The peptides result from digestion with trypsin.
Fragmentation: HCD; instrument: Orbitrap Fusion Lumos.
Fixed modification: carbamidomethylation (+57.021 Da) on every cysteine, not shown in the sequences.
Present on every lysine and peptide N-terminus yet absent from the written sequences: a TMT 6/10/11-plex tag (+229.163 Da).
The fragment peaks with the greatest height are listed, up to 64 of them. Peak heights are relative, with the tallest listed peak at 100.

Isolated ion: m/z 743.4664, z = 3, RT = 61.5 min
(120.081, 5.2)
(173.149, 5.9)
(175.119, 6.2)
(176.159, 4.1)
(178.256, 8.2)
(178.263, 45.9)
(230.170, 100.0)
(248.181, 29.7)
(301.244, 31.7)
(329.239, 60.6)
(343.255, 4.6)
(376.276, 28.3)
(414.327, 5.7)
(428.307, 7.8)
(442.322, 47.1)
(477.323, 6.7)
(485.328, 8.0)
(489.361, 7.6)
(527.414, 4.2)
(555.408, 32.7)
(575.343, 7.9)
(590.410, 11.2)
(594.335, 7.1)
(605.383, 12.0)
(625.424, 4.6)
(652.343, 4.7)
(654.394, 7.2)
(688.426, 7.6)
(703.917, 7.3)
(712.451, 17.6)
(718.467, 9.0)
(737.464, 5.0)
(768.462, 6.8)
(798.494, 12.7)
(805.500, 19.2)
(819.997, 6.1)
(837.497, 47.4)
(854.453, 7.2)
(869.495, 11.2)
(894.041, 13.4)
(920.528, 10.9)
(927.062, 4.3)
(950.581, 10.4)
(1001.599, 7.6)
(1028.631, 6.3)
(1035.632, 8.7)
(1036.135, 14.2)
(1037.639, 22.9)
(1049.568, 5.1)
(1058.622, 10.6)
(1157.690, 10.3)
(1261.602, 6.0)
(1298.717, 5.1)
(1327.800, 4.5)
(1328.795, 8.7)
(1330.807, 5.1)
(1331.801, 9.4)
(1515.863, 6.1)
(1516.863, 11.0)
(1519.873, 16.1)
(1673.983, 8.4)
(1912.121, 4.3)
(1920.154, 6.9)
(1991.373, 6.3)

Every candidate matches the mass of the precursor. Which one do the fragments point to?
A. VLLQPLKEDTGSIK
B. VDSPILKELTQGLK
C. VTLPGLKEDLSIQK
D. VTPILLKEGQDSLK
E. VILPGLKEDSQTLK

The answer is E.

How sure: 99%
Identified fragments: [(376.276, "y1 +K"), (489.361, "y2 +L"), (590.410, "y3 +T"), (718.467, "y4 +Q"), (805.500, "y5 +S"), (920.528, "y6 +D"), (1049.568, "y7 +E"), (703.917, "y8++ +K"), (1673.983, "y11 +PGL"), (837.497, "y11++"), (894.041, "y12++ +L"), (950.581, "y13++ +I"), (329.239, "b1 +V"), (442.322, "b2 +I"), (555.408, "b3 +L"), (712.451, "b9++"), (819.997, "b11++ +SQ"), (927.062, "b13++ +TL"), (301.244, "a1"), (414.327, "a2"), (527.414, "a3"), (737.464, "p-H2O+++"), (625.424, "int PGLK"), (869.495, "int PGLKED"), (230.170, "whole tag")]